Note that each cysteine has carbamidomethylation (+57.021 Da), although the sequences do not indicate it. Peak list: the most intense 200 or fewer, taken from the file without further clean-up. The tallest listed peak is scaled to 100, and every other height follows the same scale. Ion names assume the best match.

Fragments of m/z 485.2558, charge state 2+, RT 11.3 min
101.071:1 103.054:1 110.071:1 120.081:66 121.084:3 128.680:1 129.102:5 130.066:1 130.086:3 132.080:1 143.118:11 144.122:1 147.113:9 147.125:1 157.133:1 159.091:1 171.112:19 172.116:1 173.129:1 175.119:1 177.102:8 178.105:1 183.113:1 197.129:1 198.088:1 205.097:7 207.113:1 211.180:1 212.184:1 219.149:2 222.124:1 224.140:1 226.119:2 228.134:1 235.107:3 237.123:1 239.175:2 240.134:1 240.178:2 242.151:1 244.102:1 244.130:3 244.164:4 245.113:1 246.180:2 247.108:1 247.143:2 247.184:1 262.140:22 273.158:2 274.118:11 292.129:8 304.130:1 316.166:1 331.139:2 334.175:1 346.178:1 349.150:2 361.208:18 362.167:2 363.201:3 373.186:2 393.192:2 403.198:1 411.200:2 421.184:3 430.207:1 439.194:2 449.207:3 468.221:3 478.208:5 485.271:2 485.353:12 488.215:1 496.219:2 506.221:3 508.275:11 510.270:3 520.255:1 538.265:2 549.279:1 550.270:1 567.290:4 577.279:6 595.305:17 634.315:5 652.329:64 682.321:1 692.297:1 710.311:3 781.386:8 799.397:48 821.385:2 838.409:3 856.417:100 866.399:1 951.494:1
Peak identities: 147.113 (y1), 262.140 (y2), 361.208 (y3), 508.275 (y4), 595.305 (y5), 652.329 (y6), 799.397 (y7), 856.417 (y8), 171.112 (b2), 129.102 (y1-H2O), 130.086 (y1-NH3), 244.130 (y2-H2O), 245.113 (y2-NH3), 634.315 (y6-H2O), 781.386 (y7-H2O), 838.409 (y8-H2O), 143.118 (a2), 177.102 (internal-GF-CO), 205.097 (internal-GF), 207.113 (internal-SF-CO), 219.149 (internal-FV-CO), 235.107 (internal-SF), 247.143 (internal-FV), 274.118 (internal-FGS-H2O), 292.129 (internal-FGS), 316.166 (internal-SFV-H2O), 334.175 (internal-SFV), 349.150 (internal-GFGS), 362.167 (internal-FVD), 439.194 (internal-FGSF), 120.081 (F immonium), 121.084 (F immonium isotope), 144.122 (a2 isotope), 172.116 (b2 isotope), 178.105 (internal-GF-CO isotope)
Top candidate: IGFGSFVDK, possible, 50% or LGFGSFVDK, possible, 50%
Leucine and isoleucine cannot be told apart here.
Neutral mass: 968.497 Da

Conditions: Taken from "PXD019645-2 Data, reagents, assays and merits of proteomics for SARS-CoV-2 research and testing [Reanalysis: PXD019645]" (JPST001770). Cleavage enzyme: trypsin. The spectra were recorded on Orbitrap Fusion Lumos.